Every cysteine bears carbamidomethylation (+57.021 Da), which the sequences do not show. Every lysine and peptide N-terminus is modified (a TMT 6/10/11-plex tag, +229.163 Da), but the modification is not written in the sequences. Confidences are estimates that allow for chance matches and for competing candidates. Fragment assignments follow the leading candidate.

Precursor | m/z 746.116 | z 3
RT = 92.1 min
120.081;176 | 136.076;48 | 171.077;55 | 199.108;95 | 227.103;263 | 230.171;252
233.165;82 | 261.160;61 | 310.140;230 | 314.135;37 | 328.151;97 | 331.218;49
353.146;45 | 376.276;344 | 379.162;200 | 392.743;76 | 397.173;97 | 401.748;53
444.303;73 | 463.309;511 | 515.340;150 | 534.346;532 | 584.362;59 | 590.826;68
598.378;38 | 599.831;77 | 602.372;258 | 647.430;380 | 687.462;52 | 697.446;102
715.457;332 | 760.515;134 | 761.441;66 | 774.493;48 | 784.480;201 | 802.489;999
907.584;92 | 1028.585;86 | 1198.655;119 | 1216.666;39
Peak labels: 376.276: y1 +K | 463.309: y2 +S | 534.346: y3 +A | 647.430: y4 +I | 760.515: y5 +I | 907.584: y6 +F | 761.441: y12(2+) | 331.218: b1 +T | 444.303: b2 +L | 515.340: b3 +A | 602.372: b4 +S | 715.457: b5 +L | 802.489: b6 +S | 1028.585: b8 +PE | 1216.666: b10 +TS | 584.362: b4-H2O | 697.446: b5-H2O | 784.480: b6-H2O | 1198.655: b10-H2O | 687.462: a5 | 774.493: a6 | 199.108: int PE-CO | 227.103: int PE | 233.165: int LF-CO | 261.160: int LF | 310.140: int PET-H2O | 314.135: int SPE | 328.151: int PET | 120.081: imm(F) | 230.171: whole tag
Top hit: TLASLSPETSLFIIASK, probability 99%
PTMs: only the fixed ones
Elemental formula: C97[13C]8H176N20[15N]2O30
Matched intensity: 89%
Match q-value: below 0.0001
Measured neutral mass: 2235.326 Da

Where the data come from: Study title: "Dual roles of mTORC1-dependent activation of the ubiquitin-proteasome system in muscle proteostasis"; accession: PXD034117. Taxonomy: Mus musculus. Sample details: material: skeletal muscle. Proteins were digested with trypsin. Instrument for these spectra: Q Exactive HF.